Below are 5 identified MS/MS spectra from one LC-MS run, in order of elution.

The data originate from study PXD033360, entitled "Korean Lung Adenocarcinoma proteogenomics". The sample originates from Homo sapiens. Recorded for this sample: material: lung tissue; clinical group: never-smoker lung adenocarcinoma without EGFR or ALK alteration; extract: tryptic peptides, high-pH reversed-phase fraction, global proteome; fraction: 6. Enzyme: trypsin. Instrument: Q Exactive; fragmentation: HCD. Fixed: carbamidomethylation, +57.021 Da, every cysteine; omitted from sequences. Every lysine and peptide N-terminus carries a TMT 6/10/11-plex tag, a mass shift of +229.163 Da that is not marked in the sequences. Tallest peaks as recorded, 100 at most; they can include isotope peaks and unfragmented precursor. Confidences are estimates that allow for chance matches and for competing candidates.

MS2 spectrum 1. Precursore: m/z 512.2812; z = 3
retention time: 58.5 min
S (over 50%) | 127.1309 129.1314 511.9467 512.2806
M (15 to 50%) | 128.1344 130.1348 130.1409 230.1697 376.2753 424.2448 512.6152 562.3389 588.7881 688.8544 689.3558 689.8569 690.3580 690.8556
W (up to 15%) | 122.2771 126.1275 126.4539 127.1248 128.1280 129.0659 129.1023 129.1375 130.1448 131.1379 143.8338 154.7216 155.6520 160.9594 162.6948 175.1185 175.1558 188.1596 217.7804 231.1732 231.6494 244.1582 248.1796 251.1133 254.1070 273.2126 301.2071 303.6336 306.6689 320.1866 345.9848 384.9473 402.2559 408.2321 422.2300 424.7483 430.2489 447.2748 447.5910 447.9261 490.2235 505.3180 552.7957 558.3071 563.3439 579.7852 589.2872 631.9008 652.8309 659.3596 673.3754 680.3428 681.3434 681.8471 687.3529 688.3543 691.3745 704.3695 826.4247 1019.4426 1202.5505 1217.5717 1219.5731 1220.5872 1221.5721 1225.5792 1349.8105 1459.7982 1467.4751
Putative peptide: AEQEREGEK via the M+1 peak (0.99)
Modified residues: only the fixed ones
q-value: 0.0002
Source protein: Interferon-induced GTP-binding protein Mx1 (MX1, P20591)
Position in protein: 511-519
Residues whose order the peaks leave open: none
Fragment matches:
126.13 → reporter ion
127.12 → reporter ion
127.13 → reporter ion
128.13 → reporter ion
128.13 → reporter ion
129.13 → reporter ion
129.14 → reporter ion
130.13 → reporter ion
130.14 → reporter ion
130.14 → reporter ion
131.14 → reporter ion
230.17 → tag ion
231.17 → tag ion 13C
244.16 → y2-H2O++
273.21 → a1
301.21 → b1
376.28 → y1
402.26 → a2
422.23 → b5++
424.24 → y5++
424.75 → y5++ 13C
430.25 → b2
505.32 → y2
511.95 → p+++
512.28 → p+++ 13C
512.62 → p+++ 13C2
552.80 → y7++
558.31 → b3
562.34 → y3
563.34 → y3 13C
579.79 → b8++
659.36 → a4
673.38 → y4-H2O
687.35 → b4
688.35 → b4 13C
826.42 → b5-NH3

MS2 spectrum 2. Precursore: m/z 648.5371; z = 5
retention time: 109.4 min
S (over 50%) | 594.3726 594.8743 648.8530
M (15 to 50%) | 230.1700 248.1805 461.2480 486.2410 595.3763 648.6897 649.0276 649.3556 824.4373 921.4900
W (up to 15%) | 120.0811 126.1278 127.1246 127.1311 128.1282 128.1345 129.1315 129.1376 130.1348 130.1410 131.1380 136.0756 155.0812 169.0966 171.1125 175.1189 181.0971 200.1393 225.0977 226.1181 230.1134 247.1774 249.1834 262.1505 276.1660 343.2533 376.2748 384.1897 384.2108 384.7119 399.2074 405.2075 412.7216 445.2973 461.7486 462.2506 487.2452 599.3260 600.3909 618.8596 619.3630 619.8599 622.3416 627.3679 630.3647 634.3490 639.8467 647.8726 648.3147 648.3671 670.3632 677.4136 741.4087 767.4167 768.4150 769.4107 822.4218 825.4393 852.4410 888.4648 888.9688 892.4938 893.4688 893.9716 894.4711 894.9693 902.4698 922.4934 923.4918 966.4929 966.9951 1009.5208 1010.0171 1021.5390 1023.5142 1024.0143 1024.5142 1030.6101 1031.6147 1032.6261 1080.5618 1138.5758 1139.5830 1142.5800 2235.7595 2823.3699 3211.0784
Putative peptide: TGFSFPTQEPRPQTQNLGTPGPALSHSR via the M+1 peak (0.90); else TGFSFPTQEPRPQTQN[Deamidated]LGTPGPALSHSR (0.05)
Modified residues: only the fixed ones
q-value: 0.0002
Source protein: Vinexin (SORBS3, O60504)
Position in protein: 567-594
Residues whose order the peaks leave open: T1-S4, P6-T14, L17-T19
Fragment matches (best match):
120.08 → imm F
126.13 → reporter ion
127.12 → reporter ion
127.13 → reporter ion
128.13 → reporter ion
128.13 → reporter ion
129.13 → reporter ion
129.14 → reporter ion
130.13 → reporter ion
130.14 → reporter ion
131.14 → reporter ion
175.12 → y1
226.12 → int(GPA)
230.17 → tag ion
262.15 → y2
384.21 → y7++
384.71 → y7++ 13C
399.21 → y3
412.72 → y8++
461.25 → y9++
461.75 → y9++ 13C
462.25 → y9++ 13C2
486.24 → y4
487.25 → y4 13C
599.33 → y5
622.34 → b4
670.36 → y6
741.41 → a5
767.42 → y7
768.42 → y7 13C
769.41 → b5
824.44 → y8
825.44 → y8 13C
902.47 → b14++
921.49 → y9
922.49 → y9 13C
923.49 → y9 13C2
966.49 → b15++
967.00 → b15++ 13C
1023.51 → b16++
1024.01 → b16++ 13C
1024.51 → b16++ 13C2

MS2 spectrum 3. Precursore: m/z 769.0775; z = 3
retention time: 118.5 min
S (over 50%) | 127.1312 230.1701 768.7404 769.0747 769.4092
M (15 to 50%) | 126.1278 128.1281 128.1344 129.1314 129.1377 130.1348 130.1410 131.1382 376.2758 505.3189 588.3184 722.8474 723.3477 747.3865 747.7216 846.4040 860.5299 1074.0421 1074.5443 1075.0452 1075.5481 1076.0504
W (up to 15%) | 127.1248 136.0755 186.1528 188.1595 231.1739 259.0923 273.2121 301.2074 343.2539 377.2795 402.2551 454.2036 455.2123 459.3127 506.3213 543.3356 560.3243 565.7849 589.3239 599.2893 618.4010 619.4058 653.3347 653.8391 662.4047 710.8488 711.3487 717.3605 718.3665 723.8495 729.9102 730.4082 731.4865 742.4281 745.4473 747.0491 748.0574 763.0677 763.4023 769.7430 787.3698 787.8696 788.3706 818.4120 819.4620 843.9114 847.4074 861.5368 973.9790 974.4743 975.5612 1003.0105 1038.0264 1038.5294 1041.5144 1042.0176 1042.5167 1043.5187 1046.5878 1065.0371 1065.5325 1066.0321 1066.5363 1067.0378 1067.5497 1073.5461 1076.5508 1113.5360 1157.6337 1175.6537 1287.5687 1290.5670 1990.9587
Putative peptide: ATGEEEQRQADELLEK via the M+1 peak (0.99)
Modified residues: only the fixed ones
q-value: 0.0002
Source protein: GTPase IMAP family member 8 (GIMAP8, Q8ND71)
Position in protein: 403-418
Residues whose order the peaks leave open: G3-E4, Q7-R8
Fragment matches:
126.13 → reporter ion
127.12 → reporter ion
127.13 → reporter ion
128.13 → reporter ion
128.13 → reporter ion
129.13 → reporter ion
129.14 → reporter ion
130.13 → reporter ion
130.14 → reporter ion
131.14 → reporter ion
230.17 → tag ion
231.17 → tag ion 13C
259.09 → int(EE)
273.21 → a1
301.21 → b1
376.28 → y1
377.28 → y1 13C
402.26 → b2
505.32 → y2
506.32 → y2 13C
560.32 → a4
565.78 → b8++
588.32 → b4
589.32 → b4 13C
618.40 → y3
619.41 → y3 13C
717.36 → b5
718.37 → b5 13C
722.85 → b11++
723.35 → b11++ 13C
723.85 → b11++ 13C2
729.91 → y10++
730.41 → y10++ 13C
731.49 → y4
763.07 → p-NH3+++
763.40 → p-NH3+++ 13C
768.74 → p+++
769.07 → p+++ 13C
769.41 → p+++ 13C2
769.74 → p+++ 13C3
787.37 → b12++
787.87 → b12++ 13C
788.37 → b12++ 13C2
818.41 → a6
843.91 → b13++
846.40 → b6
847.41 → b6 13C
860.53 → y5
861.54 → y5 13C
975.56 → y6
1046.59 → y7
1113.54 → b8-NH3
1157.63 → y8-NH3

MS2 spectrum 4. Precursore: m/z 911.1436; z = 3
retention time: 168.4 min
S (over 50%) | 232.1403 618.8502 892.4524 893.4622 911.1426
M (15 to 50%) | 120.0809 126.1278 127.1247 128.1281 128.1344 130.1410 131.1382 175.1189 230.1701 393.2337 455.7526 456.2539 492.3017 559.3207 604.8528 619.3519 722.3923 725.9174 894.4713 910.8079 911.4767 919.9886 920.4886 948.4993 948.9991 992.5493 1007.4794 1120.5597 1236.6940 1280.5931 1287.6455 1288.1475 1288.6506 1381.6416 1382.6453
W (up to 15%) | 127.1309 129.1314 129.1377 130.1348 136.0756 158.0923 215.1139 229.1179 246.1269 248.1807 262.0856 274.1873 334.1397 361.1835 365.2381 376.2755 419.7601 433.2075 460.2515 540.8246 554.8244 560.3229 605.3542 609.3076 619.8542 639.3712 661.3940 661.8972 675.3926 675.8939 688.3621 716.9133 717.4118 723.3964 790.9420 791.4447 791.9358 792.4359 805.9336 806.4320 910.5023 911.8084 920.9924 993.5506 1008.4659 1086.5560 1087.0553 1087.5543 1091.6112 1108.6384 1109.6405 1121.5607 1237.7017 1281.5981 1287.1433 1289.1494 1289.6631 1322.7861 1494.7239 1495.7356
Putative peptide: YVFRDVVQITCLDGFEVVEGR via the M+1 peak (0.99)
Modified residues: only the fixed ones
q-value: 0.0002
Source protein: Complement C1s subcomponent (C1S, P09871)
Position in protein: 311-331
Residues whose order the peaks leave open: R4-D5
Fragment matches:
120.08 → imm F
126.13 → reporter ion
127.12 → reporter ion
127.13 → reporter ion
128.13 → reporter ion
128.13 → reporter ion
129.13 → reporter ion
129.14 → reporter ion
130.13 → reporter ion
130.14 → reporter ion
131.14 → reporter ion
136.08 → imm Y
158.09 → y1-NH3
175.12 → y1
215.11 → y2-NH3
229.12 → int(LD)
230.17 → tag ion
232.14 → y2
262.09 → int(TC)
334.14 → int(GFE)
361.18 → y3
365.24 → a1
393.23 → b1
433.21 → int(LDGF)
455.75 → b5++
456.25 → b5++ 13C
460.25 → y4
492.30 → b2
554.82 → b7++
559.32 → y5
560.32 → y5 13C
618.85 → b8++
619.35 → b8++ 13C
619.85 → b8++ 13C2
639.37 → b3
675.39 → b9++
675.89 → b9++ 13C
688.36 → y6
716.91 → b10-H2O++
717.41 → b10-H2O++ 13C
725.92 → b10++
805.93 → b11++
806.43 → b11++ 13C
892.45 → y8
893.46 → y8 13C
894.47 → y8 13C2
910.81 → p+++
911.14 → p+++ 13C
911.48 → p+++ 13C2
911.81 → p+++ 13C3
919.99 → b13++
920.49 → b13++ 13C
920.99 → b13++ 13C2
948.50 → b14++
949.00 → b14++ 13C
992.55 → b6-NH3
993.55 → b6-NH3 13C
1007.48 → y9
1086.56 → b16++
1087.06 → b16++ 13C
1087.55 → b16++ 13C2
1091.61 → b7-NH3
1108.64 → b7
1109.64 → b7 13C
1120.56 → y10
1121.56 → y10 13C
1236.69 → b8
1237.70 → b8 13C
1280.59 → y11
1281.60 → y11 13C
1381.64 → y12
1382.65 → y12 13C
1494.72 → y13
1495.74 → y13 13C

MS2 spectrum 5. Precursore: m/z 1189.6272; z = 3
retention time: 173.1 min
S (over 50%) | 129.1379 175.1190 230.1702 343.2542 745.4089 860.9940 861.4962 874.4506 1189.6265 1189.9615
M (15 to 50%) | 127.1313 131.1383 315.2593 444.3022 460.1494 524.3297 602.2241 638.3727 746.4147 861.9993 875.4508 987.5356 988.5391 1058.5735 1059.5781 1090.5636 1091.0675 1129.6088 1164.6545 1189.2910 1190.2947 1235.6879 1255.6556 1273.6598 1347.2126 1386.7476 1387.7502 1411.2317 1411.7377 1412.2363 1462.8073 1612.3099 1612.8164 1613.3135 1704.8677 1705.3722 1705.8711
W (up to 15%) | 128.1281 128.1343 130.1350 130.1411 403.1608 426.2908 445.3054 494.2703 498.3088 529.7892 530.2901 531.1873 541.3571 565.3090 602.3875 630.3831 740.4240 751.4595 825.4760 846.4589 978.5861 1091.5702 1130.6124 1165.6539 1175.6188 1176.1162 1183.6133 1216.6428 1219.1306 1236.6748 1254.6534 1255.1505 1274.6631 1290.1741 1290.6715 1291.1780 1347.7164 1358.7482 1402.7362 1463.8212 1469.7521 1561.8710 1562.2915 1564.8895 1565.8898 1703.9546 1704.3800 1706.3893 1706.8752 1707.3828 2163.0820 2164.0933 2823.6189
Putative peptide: ITWDELAASGLPSCDAAVNLAGENILNPLRR via the M+1 peak (0.98)
Modified residues: only the fixed ones
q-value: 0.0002
Source protein: Epimerase family protein SDR39U1 (SDR39U1, Q9NRG7)
Position in protein: 39-69
Residues whose order the peaks leave open: P12-D15, A17-V18, N19-E23, N24-N27, P28-R30
Fragment matches:
127.13 → reporter ion
128.13 → reporter ion
128.13 → reporter ion
129.14 → reporter ion
130.14 → reporter ion
130.14 → reporter ion
131.14 → reporter ion
175.12 → y1
230.17 → tag ion
315.26 → a1
343.25 → b1
403.16 → int(TWD)
426.29 → b2-H2O
444.30 → b2
445.31 → b2 13C
460.15 → int(PSCD)
498.31 → y8++
524.33 → y4-NH3
531.19 → int(PSCDA)
541.36 → y4
602.22 → int(PSCDAA)
602.39 → a3
630.38 → b3
638.37 → y5-NH3
740.42 → y13++
745.41 → b4
746.41 → b4 13C
751.46 → y6-NH3
825.48 → y15++
846.46 → a5
860.99 → y16++
861.50 → y16++ 13C
862.00 → y16++ 13C2
874.45 → b5
875.45 → b5 13C
978.59 → y8-NH3
987.54 → b6
988.54 → b6 13C
1058.57 → b7
1059.58 → b7 13C
1090.56 → y20++
1091.07 → y20++ 13C
1091.57 → y20++ 13C2
1129.61 → b8
1130.61 → b8 13C
1164.65 → y10-NH3
1165.65 → y10-NH3 13C
1175.62 → y22++
1176.12 → y22++ 13C
1183.61 → p-NH3+++
1189.29 → p+++
1189.63 → p+++ 13C
1189.96 → p+++ 13C2
1190.29 → p+++ 13C3
1216.64 → b9
1219.13 → y23++
1235.69 → y11-NH3
1254.65 → y24++
1255.15 → y24++ 13C
1255.66 → y24++ 13C2
1273.66 → b10
1274.66 → b10 13C
1290.17 → y25++
1290.67 → y25++ 13C
1291.18 → y25++ 13C2
1358.75 → a11
1386.75 → b11
1387.75 → b11 13C
1411.23 → y27++
1411.74 → y27++ 13C
1412.24 → y27++ 13C2
1462.81 → y13-NH3
1463.82 → y13-NH3 13C
1561.87 → y14-NH3
1612.31 → y30++
1612.82 → y30++ 13C
1613.31 → y30++ 13C2
1703.95 → y16-NH3
2163.08 → y20-NH3
2164.09 → y20-NH3 13C